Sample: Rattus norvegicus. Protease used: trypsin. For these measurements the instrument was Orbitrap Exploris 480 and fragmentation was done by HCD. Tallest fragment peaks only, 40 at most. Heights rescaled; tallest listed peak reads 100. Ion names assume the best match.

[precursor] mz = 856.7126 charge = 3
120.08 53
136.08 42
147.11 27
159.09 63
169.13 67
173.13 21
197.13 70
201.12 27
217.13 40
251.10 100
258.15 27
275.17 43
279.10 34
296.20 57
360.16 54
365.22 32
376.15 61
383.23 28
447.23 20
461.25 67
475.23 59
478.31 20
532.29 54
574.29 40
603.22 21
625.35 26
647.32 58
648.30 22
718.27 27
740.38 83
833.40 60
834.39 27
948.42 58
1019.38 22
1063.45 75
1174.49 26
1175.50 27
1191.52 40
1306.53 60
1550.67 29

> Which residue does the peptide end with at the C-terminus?
Lysine, K.

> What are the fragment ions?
[(147.11, "y1 +K"), (275.17, "y2 +Q"), (461.25, "y3 +W"), (532.29, "y4 +A"), (647.32, "y5 +D"), (833.40, "y6 +W"), (948.42, "y7 +D"), (1063.45, "y8 +D"), (1191.52, "y9 +Q"), (1306.53, "y10 +D"), (1550.67, "y12 +PF"), (279.10, "b2 +DY"), (376.15, "b3 +P"), (475.23, "b4 +V"), (574.29, "b5 +V"), (258.15, "y2-NH3"), (1174.49, "y9-NH3"), (251.10, "a2"), (447.23, "a4"), (169.13, "int PV-CO"), (173.13, "int SI-CO"), (197.13, "int PV"), (201.12, "int SI"), (296.20, "int PVV"), (360.16, "int DPF"), (383.23, "int PVVS"), (625.35, "int PVVSIE"), (718.27, "int PFDQDD"), (120.08, "F immonium"), (136.08, "Y immonium"), (159.09, "W immonium"), (1175.50, "y9-NH3 13C")]

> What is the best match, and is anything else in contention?
DYPVVSIEDPFDQDDWDAWQK
Confidence in the match: 0.99
Other candidates: none

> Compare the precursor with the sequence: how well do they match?
A theoretical m/z of 856.7116 puts the error at +1.2 ppm.

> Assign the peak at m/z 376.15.
The m/z 376.15 peak is b3, meaning the first 3 residues (DYP), charge 1+.

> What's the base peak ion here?
The ion a2 accounts for m/z 251.10: the first 2 residues (DY), charge 1+, minus CO.

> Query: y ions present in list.
y1, y2, y3, y4, y5, y6, y7, y8, y9, y10 and y12.